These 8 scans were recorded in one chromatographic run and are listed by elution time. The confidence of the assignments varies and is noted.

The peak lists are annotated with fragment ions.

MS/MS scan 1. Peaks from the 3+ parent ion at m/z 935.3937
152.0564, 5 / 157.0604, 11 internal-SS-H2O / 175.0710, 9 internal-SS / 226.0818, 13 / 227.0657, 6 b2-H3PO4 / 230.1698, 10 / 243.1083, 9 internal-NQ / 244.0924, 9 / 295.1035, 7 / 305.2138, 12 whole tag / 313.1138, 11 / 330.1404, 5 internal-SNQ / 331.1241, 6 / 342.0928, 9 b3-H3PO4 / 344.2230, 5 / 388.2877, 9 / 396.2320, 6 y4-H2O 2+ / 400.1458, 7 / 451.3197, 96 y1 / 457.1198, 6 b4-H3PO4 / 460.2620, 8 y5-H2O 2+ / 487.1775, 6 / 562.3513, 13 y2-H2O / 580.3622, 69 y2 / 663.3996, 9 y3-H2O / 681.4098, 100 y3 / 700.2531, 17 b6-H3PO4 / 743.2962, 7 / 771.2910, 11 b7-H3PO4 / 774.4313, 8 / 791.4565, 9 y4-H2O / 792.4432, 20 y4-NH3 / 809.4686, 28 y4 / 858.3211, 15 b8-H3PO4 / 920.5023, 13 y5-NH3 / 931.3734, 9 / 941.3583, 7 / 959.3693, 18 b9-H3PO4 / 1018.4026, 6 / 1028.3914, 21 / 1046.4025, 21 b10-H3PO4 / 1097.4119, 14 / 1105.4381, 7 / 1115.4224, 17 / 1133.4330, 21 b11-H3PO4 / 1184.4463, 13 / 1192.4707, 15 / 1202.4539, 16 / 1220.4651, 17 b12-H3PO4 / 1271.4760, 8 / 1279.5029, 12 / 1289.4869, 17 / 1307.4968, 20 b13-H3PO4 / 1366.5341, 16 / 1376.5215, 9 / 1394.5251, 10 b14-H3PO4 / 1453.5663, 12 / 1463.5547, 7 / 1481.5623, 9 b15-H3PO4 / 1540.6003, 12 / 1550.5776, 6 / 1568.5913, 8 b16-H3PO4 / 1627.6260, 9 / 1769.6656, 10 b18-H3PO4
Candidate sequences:
#1 [+42.0106]-S[+79.9663]DDDSRASTSSSSSSSSNQQTEK[+304.2071] 95%
Modified residues: acetylation on the N-terminus, phosphorylation on S1 and a TMTpro tag on K23 | Elemental formula: C97[13C]7H172N31[15N]2O55P | Theoretical neutral mass: 2803.1590 Da | From protein: Ubiquitin-conjugating enzyme E2 E1 (Ube2e1, P52482) | Protein positions: 2-24 | Taxon: Mus musculus

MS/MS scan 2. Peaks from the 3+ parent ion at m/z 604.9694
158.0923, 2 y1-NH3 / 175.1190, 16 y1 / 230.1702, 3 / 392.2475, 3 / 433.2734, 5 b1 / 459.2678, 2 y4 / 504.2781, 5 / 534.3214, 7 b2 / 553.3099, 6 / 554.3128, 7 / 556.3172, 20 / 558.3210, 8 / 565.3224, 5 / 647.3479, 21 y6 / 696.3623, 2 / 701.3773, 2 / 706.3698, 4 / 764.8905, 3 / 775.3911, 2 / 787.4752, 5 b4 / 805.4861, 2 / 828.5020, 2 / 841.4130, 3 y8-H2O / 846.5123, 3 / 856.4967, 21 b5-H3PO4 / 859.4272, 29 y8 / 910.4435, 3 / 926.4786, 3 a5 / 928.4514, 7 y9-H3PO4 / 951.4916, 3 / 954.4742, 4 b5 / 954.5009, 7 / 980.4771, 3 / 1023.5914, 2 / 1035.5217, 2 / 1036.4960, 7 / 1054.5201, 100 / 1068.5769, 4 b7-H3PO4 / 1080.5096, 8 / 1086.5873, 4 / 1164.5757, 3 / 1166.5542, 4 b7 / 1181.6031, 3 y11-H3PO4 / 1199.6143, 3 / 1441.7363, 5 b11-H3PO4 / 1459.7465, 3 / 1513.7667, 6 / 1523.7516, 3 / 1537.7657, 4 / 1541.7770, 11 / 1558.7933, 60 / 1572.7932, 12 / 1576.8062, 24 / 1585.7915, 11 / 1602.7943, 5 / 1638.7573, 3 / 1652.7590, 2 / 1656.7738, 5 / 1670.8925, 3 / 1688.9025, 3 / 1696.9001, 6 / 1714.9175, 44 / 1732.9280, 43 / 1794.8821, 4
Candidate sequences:
#1 [+304.2071]-QTPRS[+79.9663]PDSTANVR 99%
Modified residues: a TMTpro tag on the N-terminus and phosphorylation on S5 | Elemental formula: C65[13C]7H123N22[15N]2O28P | Theoretical neutral mass: 1811.8852 Da | From protein: SLIT-ROBO Rho GTPase-activating protein 2 (Srgap2, Q91Z67) | Protein positions: 202-214 | Taxon: Mus musculus

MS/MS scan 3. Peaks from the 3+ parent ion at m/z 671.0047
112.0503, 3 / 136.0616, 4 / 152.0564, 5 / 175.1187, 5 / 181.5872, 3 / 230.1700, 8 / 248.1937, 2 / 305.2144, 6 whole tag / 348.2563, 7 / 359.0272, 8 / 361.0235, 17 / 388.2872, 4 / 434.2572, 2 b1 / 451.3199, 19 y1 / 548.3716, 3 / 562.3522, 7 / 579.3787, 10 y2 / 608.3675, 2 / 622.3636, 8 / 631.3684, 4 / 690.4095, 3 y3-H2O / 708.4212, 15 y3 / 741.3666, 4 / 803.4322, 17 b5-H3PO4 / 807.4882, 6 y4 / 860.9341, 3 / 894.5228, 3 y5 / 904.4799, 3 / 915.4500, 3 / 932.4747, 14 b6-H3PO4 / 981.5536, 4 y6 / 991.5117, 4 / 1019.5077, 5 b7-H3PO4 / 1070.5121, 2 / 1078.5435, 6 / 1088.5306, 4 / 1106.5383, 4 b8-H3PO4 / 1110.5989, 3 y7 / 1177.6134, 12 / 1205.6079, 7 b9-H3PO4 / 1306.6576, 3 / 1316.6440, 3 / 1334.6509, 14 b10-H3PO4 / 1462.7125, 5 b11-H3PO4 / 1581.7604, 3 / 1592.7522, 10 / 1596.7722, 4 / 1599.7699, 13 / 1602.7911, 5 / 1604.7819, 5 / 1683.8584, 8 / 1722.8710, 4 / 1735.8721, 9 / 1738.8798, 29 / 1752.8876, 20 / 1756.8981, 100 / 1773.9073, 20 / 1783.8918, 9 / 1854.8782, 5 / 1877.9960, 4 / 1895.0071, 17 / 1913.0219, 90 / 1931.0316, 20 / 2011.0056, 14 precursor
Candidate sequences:
#1 [+304.2071]-ERSGS[+79.9663]ESSVEQK[+304.2071] 55%
#2 [+304.2071]-ERS[+79.9663]GSESSVEQK[+304.2071] 40%
Too few site-determining ions to place the modification firmly.
From protein: Serine/arginine repetitive matrix protein 2 (Srrm2, Q8BTI8) | Protein positions: 1471-1482 | Taxon: Mus musculus

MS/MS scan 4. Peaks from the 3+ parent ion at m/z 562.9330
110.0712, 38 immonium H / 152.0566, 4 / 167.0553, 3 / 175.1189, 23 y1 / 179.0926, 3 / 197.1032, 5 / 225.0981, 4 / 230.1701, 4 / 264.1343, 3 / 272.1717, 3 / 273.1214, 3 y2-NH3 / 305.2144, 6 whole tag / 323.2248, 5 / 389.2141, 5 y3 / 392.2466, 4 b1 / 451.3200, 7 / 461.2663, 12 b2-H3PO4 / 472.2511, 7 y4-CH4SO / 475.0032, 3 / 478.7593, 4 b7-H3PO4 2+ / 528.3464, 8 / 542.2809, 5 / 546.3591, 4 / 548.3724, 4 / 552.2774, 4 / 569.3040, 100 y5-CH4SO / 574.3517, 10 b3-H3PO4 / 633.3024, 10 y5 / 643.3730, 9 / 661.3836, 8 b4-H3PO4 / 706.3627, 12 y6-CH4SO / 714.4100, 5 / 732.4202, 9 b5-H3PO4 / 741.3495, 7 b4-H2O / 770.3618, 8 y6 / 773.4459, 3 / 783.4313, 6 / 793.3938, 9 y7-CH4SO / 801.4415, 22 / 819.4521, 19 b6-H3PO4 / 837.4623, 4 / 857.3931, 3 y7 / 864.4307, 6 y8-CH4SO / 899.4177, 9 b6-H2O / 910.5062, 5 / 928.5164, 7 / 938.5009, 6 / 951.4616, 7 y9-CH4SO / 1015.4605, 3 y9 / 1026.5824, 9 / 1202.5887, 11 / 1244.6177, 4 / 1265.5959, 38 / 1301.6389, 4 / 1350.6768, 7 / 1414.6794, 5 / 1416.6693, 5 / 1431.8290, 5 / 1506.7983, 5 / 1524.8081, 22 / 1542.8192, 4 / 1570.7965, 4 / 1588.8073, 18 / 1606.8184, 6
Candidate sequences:
#1 [+304.2071]-SS[+79.9663]LSASHPM[+15.9949]VDR 95%
Modified residues: a TMTpro tag on the N-terminus, phosphorylation on S2 and oxidation on M9 | Elemental formula: C60[13C]7H113N18[15N]2O26PS | Theoretical neutral mass: 1685.7769 Da | From protein: Partitioning defective 3 homolog (Pard3, Q99NH2) | Protein positions: 220-231 | Taxon: Mus musculus

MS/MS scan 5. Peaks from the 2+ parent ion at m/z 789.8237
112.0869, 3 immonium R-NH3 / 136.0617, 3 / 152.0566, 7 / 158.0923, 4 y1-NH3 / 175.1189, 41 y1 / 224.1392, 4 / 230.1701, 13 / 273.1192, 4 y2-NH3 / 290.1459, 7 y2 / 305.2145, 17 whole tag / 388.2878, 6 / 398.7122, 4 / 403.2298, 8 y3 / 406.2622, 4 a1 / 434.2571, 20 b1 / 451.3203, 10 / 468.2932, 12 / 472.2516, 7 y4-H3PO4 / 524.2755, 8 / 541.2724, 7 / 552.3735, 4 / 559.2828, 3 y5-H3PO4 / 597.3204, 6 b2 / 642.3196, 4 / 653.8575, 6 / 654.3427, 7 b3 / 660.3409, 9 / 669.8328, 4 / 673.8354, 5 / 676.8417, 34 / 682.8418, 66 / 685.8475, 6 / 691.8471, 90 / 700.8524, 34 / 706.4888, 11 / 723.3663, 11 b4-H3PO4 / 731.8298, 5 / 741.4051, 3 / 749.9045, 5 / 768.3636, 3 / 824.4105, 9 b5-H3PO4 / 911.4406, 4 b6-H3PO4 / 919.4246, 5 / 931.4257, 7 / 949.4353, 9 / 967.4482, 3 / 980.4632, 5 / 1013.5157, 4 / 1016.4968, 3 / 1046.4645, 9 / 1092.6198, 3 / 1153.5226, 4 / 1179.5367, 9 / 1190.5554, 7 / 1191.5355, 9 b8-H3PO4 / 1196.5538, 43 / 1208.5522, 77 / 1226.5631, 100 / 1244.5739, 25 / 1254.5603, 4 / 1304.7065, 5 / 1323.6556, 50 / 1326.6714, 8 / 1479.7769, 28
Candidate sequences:
#1 [+304.2071]-EYGS[+79.9663]TSS[+79.9663]IDR 95%
Modified residues: a TMTpro tag on the N-terminus, phosphorylation on S4 and phosphorylation on S7 | Elemental formula: C53[13C]7H98N14[15N]2O29P2 | Theoretical neutral mass: 1577.6336 Da | From protein: Signal-induced proliferation-associated 1-like protein 2 (Sipa1l2, Q80TE4) | Protein positions: 192-201 | Taxon: Mus musculus

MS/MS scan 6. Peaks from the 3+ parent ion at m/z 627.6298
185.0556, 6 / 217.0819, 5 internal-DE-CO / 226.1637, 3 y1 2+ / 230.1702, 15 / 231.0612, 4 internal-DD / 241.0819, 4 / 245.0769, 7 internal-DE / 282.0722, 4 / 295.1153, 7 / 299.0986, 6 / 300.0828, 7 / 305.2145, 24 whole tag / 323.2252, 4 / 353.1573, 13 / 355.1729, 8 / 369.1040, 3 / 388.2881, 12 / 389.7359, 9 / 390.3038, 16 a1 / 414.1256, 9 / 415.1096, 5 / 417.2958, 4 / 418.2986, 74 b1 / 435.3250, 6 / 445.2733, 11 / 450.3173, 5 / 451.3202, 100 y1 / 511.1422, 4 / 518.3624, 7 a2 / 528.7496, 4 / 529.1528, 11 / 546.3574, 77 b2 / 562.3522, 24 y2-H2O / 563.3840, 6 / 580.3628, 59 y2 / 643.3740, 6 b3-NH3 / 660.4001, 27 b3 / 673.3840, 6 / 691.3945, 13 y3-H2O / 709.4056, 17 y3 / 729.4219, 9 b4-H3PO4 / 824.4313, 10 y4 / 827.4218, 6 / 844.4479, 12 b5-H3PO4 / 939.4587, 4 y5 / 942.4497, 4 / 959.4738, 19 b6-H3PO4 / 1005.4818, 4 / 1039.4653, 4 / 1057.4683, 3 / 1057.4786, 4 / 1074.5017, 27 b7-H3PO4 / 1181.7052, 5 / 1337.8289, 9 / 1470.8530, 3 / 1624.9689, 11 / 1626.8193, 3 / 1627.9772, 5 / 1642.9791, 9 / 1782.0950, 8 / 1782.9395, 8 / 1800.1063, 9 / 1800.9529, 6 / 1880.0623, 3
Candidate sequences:
#1 [+304.2071]-LQNS[+79.9663]DDDEEK[+304.2071] 99%
Modified residues: a TMTpro tag on the N-terminus, phosphorylation on S4 and a TMTpro tag on K10 | Elemental formula: C62[13C]14H124N15[15N]4O33P | Theoretical neutral mass: 1879.8698 Da | From protein: RNA polymerase-associated protein LEO1 (Leo1, Q5XJE5) | Protein positions: 176-185 | Taxon: Mus musculus

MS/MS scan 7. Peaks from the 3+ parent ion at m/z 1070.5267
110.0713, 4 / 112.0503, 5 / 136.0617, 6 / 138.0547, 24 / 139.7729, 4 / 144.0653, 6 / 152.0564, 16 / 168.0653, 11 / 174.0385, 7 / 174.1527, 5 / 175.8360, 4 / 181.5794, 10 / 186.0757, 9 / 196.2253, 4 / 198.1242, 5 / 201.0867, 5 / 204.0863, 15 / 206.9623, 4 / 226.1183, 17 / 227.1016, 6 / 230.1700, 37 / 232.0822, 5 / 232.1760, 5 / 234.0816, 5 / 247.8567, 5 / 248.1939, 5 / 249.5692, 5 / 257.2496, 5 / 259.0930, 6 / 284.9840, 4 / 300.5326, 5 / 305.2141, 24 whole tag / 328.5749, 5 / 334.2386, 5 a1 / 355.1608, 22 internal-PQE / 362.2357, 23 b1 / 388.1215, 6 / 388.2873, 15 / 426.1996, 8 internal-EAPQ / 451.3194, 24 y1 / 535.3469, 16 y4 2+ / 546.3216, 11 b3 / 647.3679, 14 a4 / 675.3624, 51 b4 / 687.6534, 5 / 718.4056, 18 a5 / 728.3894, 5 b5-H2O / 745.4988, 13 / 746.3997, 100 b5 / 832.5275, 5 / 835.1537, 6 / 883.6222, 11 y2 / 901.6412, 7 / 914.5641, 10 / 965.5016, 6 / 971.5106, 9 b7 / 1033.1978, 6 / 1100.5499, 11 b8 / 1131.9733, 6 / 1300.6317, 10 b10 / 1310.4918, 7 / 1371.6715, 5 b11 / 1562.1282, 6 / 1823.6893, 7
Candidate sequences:
#1 [+304.2071]-GPSEAPQEAEAEEGATS[+79.9663]DGEK[+304.2071]K[+304.2071] 60%
#2 [+304.2071]-GPSEAPQEAEAEEGAT[+79.9663]SDGEK[+304.2071]K[+304.2071] 40%
Too few site-determining ions to place the modification firmly.
From protein: A-kinase anchor protein 12 (Akap12, Q9WTQ5) | Protein positions: 568-589 | Taxon: Mus musculus

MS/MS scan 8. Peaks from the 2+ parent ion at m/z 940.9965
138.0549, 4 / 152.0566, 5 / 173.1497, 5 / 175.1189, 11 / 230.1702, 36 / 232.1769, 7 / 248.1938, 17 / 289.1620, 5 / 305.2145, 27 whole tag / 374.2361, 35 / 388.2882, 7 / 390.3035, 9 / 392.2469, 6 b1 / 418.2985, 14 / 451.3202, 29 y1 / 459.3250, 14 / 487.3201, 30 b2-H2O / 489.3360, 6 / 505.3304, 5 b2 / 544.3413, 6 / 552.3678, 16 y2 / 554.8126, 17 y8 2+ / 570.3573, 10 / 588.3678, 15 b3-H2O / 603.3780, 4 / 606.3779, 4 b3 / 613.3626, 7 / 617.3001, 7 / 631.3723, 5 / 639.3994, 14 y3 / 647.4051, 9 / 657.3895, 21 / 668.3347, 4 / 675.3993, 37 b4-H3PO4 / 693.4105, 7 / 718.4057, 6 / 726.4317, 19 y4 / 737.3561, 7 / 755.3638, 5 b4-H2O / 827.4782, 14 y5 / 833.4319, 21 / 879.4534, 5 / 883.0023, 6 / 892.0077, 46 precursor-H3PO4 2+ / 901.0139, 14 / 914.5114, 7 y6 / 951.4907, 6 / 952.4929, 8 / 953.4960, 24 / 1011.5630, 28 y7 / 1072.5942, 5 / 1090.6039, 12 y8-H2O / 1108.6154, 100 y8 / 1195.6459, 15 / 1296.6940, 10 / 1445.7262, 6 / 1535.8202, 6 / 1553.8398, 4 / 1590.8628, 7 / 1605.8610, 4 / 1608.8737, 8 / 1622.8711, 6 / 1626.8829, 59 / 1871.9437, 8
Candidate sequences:
#1 [+304.2071]-SITS[+79.9663]PPSTSSTK[+304.2071] 60%
#2 [+304.2071]-S[+79.9663]ITSPPSTSSTK[+304.2071] 30%
#3 [+304.2071]-SIT[+79.9663]SPPSTSSTK[+304.2071] 5%
Too few site-determining ions to place the modification firmly.
From protein: Nuclear factor 1 X-type (Nfix, P70257) | Protein positions: 265-276 | Taxon: Mus musculus

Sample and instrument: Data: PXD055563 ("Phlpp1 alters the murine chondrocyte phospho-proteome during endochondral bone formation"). Biological source: Mus musculus. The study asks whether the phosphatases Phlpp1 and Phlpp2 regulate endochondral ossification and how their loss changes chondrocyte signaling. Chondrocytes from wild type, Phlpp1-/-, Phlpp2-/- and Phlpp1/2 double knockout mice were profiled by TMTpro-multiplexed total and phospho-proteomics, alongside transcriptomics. Experimental condition: material: chondrocytes; extract: phosphopeptide enriched (Fe-NTA); fraction: 10. The digestion used trypsin. The spectra were recorded on Orbitrap Fusion Lumos.